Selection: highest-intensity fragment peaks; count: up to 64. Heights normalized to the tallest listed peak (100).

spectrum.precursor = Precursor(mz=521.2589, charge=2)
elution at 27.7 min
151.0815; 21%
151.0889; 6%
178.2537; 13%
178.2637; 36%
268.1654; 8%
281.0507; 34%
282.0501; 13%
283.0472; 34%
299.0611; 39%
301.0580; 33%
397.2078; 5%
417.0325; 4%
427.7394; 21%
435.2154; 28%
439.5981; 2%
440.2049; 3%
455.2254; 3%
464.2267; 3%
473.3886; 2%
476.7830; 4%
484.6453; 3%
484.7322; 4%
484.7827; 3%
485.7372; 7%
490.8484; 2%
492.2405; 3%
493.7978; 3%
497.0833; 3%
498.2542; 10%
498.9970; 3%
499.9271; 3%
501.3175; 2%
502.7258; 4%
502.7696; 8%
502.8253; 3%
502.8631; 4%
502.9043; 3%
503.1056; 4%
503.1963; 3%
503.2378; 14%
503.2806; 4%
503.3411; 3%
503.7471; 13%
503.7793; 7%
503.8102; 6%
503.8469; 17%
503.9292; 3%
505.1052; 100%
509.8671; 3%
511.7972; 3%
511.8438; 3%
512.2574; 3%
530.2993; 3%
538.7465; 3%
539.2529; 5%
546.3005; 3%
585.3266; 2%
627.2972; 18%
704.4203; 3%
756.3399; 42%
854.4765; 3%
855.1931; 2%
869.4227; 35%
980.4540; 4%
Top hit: ATIEETYSK (confidence 0.99)
Molecular formula: C45H72N10O18 | Mass error: +0.6 ppm | Share of listed intensity explained: 22% | Bond coverage: 6 of 8 | Protein: F-BAR domain only protein 1 (FCHO1, O14526) | Protein's organism: Homo sapiens | Neutral mass: 1040.503 Da
Fragment ions: y(3) = 397.2078, y(4) = 498.2542, y(5) = 627.2972, y(6) = 756.3399, y(7) = 869.4227, y(7)++ = 435.2154, y(8)++ = 485.7372, b(3)-H2O = 268.1654, precursor-H2O++ = 512.2574

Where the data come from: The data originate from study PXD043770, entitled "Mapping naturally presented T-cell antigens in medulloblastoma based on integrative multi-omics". Organism of origin: Homo sapiens. Immunopeptidomics atlas of medulloblastoma: HLA class I and class II peptides were immunoprecipitated from tumors of patients and sequenced by LC-MS/MS to find tumor-associated antigens, compared against a benign immunopeptidome database and integrated with transcriptomic and epigenetic data. Each tumor gives HLA class I and, for some, class II eluates, often with repeated injections. Conditions of this sample: material: brain tumor tissue; clinical group: medulloblastoma; extract: HLA class I immunoprecipitation (W6/32). The peptides were not produced by a protease digestion step. Instrument used: Orbitrap Fusion Lumos. Fragmentation used: CID.